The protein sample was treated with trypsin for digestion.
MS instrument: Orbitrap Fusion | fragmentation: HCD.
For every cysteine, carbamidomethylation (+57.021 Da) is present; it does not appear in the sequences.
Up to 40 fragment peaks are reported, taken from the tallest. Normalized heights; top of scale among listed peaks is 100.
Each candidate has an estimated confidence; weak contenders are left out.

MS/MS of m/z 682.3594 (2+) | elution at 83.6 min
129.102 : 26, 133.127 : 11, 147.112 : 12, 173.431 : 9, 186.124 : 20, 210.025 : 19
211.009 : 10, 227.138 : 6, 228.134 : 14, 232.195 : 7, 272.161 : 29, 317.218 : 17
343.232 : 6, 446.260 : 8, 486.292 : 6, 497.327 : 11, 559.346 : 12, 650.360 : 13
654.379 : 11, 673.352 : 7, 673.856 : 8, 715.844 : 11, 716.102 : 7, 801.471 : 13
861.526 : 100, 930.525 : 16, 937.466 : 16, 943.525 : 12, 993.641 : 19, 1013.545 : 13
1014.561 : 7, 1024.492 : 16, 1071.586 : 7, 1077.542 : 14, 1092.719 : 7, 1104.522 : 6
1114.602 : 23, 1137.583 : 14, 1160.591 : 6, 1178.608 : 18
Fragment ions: 129.102 is y(1)-H2O, 147.112 is y(1), 186.124 is b(2), 317.218 is y(3), 446.260 is y(4), 559.346 is y(5), 650.360 is precursor-CH4SO++, 673.352 is precursor-H2O++, 673.856 is precursor-H2O++ iso1, 801.471 is y(7), 1013.545 is y(9)-CH4SO, 1077.542 is y(9), 1104.522 is b(10), 1114.602 is y(10)-CH4SO, 1160.591 is y(10)-H2O, 1178.608 is y(10)
Match: GKTM[Oxidation]EEILEGLK - 99%
Bonds covered: 8 of 11; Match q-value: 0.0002